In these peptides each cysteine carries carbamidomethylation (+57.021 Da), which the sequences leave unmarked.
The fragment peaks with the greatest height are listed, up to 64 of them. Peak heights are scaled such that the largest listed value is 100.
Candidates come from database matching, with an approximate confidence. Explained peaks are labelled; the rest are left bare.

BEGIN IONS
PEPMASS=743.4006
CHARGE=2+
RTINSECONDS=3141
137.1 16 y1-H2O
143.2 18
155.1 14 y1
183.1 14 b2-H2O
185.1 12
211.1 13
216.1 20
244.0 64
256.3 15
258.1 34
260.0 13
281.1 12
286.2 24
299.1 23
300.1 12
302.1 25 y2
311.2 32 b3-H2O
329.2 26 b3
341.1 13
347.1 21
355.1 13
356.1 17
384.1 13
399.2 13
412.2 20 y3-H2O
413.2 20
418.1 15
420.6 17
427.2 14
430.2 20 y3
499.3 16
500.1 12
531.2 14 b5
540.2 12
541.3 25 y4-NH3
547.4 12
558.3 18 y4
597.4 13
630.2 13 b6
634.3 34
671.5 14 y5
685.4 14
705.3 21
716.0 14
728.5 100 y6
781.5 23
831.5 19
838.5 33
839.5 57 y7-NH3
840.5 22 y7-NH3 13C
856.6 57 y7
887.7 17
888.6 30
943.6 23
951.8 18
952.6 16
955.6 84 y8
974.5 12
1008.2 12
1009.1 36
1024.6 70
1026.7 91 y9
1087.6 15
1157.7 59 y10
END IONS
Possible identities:
* LSQMAVQGLQQFK[+8.0142] | almost certain
Modified residues: a heavy SILAC label on K13
Theoretical neutral mass: 1484.7901 Da
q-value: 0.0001
Protein match: Translocation protein SEC63 homolog (SEC63, Q9UGP8)
Residues whose order the peaks leave open: L1-Q3

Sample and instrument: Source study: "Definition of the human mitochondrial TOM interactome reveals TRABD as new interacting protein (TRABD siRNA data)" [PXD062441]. The specimen is from Homo sapiens. Conditions of this sample: strain: HEK293 Flp-In T-REx; material: whole cell lysate; medium: SILAC DMEM high glucose with 10% dialyzed FBS; time: 72 h after siRNA transfection; silac mix: TRABD siRNA versus non-targeting siRNA. The digesting enzyme was trypsin. Instrument: Orbitrap Ascend, HCD. Expect fragment mass errors of up to 0.5 m/z.